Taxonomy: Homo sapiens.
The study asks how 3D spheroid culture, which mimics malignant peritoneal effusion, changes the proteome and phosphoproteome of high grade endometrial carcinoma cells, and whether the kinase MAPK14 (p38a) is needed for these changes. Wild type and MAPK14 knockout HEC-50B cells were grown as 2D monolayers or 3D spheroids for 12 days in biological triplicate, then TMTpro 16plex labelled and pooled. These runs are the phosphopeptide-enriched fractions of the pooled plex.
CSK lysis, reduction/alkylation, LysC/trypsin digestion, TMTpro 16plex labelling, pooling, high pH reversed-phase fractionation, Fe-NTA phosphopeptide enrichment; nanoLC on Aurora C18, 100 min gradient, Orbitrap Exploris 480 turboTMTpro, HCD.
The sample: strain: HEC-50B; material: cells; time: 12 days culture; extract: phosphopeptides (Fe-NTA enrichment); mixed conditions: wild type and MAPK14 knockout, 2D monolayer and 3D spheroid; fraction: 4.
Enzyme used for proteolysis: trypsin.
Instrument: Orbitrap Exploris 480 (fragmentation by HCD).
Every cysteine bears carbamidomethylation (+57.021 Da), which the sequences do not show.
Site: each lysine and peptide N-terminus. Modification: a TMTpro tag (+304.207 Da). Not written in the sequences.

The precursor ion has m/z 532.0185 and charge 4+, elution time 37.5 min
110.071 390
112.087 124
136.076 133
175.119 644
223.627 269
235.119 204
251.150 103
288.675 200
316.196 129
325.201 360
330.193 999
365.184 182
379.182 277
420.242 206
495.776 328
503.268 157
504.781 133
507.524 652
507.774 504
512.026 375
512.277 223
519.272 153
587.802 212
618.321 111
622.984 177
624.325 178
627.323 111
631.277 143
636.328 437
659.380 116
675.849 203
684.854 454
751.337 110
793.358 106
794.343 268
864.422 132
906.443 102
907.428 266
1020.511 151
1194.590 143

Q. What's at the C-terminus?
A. Arginine, symbol R.

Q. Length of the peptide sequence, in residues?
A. It contains 14 residues.

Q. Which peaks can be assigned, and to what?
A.
175.12 y(1) +R
223.63 y(3)(2+) +RD
519.27 y(8)(2+)
587.80 y(9)(2+) +H
636.33 y(10)(2+) +P
684.85 y(11)(2+) +P
420.24 b(1) +D
288.68 b(2)(2+) +R
379.18 b(3)(2+) +T(ph)
631.28 y(5)-NH3
793.36 y(6)-H2O
794.34 y(6)-NH3
906.44 y(7)-H2O
907.43 y(7)-NH3
1020.51 y(8)-NH3
627.32 y(10)-H2O(2+)
675.85 y(11)-H2O(2+)
659.38 b(3)-H3PO4
330.19 b(3)-H3PO4(2+)
495.78 b(6)-H3PO4(2+)
507.52 p-H3PO4(4+)
235.12 internal PH
251.15 internal HL
110.07 Imm-H
112.09 Imm-R-NH3
136.08 Imm-Y
507.77 p-H3PO4(4+) isotope

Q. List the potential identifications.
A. DRT(ph)PPHLLYSDRDR
Chance of being right: 99%

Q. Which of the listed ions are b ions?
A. b1, b2 and b3.

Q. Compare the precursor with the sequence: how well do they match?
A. The computed m/z is 532.0182; the error is therefore +0.5 ppm.

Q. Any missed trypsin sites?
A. 2 altogether: after R2 and R12.

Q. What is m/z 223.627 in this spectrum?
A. Assignment for m/z 223.627: y(3)(2+), i.e. the last 3 residues (RDR), charge 2+.